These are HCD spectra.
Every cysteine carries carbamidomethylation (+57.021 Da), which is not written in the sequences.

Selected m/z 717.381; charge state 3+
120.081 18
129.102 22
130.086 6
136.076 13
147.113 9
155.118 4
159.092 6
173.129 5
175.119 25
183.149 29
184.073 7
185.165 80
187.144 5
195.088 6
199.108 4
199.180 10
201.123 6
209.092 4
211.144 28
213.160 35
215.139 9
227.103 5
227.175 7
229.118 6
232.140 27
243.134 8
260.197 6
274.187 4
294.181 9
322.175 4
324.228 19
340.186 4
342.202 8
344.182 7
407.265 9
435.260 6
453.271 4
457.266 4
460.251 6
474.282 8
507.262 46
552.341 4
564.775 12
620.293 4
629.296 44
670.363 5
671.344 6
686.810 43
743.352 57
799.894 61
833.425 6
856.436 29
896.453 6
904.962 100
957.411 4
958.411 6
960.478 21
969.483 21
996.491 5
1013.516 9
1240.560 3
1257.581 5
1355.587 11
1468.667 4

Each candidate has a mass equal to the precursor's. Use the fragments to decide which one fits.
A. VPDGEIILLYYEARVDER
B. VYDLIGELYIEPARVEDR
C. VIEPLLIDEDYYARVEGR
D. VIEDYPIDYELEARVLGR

C, which is VIEPLLIDEDYYARVEGR.

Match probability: 99%
Fragment matches:
ion	m/z
y15^2	904.962
a2	185.165
y13^2	799.894
y12^2	743.352
y8^2	507.262
y10^2	629.296
y11^2	686.810
b2	213.160
y14^2	856.436
internal PL-CO	183.149
internal PL	211.144
y2	232.140
y1	175.119
y16-H2O^2	960.478
y16^2	969.483
internal PLL	324.228
Y immonium	136.076
y9^2	564.775
y11-NH3	1355.587
internal LL-CO	199.180
y8	1013.516
internal IE-CO	215.139
b3	342.202
internal IE	243.134
internal LL	227.175
internal ID	229.118
internal ID-CO	201.123
y15-NH3^2	896.453
y7-NH3	833.425
y4	460.251
y10	1257.581
y8-NH3	996.491
y6-NH3	670.363
internal EP	227.103
internal EP-CO	199.108
internal EP-H2O	209.092
y12-NH3	1468.667
y10-H2O^2	620.293
internal IEPL	453.271
b5	552.341
internal IEP	340.186
internal IEP-H2O	322.175
y10-NH3	1240.560